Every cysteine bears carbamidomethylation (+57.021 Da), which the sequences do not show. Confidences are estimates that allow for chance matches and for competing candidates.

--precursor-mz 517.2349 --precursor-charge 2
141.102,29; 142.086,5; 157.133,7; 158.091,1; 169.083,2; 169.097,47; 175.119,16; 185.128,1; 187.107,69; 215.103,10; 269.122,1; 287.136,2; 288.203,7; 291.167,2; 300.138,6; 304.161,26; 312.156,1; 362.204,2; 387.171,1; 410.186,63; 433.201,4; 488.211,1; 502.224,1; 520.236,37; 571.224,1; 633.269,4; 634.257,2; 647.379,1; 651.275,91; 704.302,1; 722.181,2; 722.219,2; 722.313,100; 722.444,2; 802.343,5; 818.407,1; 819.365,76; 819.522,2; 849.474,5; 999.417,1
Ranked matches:
1. DVPAMSEER [99%]
Mods: none
Chemical formula: C41H68N12O17S
Calculated mass: 1032.4546 Da
Precursor mass error: +0.6 ppm
Explained intensity: 93%
Bonds covered: 7 of 8
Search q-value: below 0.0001
Protein: diguanylate cyclase (B9G79_11600, A0A1Z3N9L6)
Species: Bdellovibrio bacteriovorus
Order not fixed by the main ion series: D1-V2
What each peak is:
y6: 722.31
y5: 651.28
y7: 819.37
a2: 187.11
y7++: 410.19
internal PA: 169.10
y4: 520.24
internal PA-CO: 141.10
y2: 304.16
y1: 175.12
b2: 215.10
internal PAM: 300.14
y7-NH3: 802.34
y3: 433.20
y5-H2O: 633.27
y2-NH3: 287.14
b3: 312.16
y6-H2O: 704.30
y4-H2O: 502.22
internal PAMS: 387.17
y1-NH3: 158.09

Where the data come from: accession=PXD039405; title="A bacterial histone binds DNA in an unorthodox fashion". The sample: organism: Bdellovibrio bacteriovorus; material: cells; extract: whole cell extract; method: Q Exactive, HCD, 120 min gradient. Peptides were produced with trypsin as the protease. Ion dissociation was performed by HCD.